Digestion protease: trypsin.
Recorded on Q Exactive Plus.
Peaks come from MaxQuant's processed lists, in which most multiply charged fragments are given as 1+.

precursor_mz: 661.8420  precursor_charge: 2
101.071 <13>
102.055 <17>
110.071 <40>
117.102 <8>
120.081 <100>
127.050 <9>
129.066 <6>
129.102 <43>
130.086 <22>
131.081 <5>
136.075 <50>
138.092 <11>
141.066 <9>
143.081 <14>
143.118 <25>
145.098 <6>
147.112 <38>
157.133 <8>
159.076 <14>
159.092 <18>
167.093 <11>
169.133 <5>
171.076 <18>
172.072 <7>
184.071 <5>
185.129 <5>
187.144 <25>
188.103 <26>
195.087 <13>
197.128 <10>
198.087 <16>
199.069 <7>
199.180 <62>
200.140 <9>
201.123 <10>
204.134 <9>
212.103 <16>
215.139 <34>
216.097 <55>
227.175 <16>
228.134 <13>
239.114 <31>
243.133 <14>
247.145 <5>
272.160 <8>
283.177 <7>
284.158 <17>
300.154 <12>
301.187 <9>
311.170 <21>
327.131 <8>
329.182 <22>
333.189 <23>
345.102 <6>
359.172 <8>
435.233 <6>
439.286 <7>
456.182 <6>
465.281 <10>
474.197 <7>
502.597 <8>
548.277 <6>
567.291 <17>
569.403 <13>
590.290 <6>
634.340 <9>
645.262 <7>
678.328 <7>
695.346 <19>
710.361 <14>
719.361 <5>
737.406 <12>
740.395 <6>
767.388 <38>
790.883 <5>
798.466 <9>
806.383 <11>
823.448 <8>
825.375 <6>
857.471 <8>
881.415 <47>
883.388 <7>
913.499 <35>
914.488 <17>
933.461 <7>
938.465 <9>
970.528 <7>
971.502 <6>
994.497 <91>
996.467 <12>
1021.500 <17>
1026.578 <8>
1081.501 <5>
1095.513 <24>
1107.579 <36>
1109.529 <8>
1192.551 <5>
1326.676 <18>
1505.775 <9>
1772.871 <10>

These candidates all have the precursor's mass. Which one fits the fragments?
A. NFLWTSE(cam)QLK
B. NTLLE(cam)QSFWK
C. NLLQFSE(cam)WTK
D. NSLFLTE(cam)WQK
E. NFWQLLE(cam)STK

B, that is, NTLLE(cam)QSFWK. Matched b and y ions per candidate: 1 for A, 9 for B, 3 for C, 1 for D and 2 for E.

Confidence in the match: 90%
Ions assigned: 120.081 is imm(F), 994.497 is y7, 216.097 is b2, 881.415 is y6, 129.102 is y1-H2O, 147.112 is y1, 1107.579 is y8, 188.103 is a2, 333.189 is y2, 329.182 is b3, 130.086 is y1-NH3, 311.170 is b3-H2O, 695.346 is y5, 159.092 is imm(W), 567.291 is y4, 198.087 is b2-H2O, 101.071 is imm(Q), 301.187 is a3, 678.328 is y5-NH3, 199.069 is b2-NH3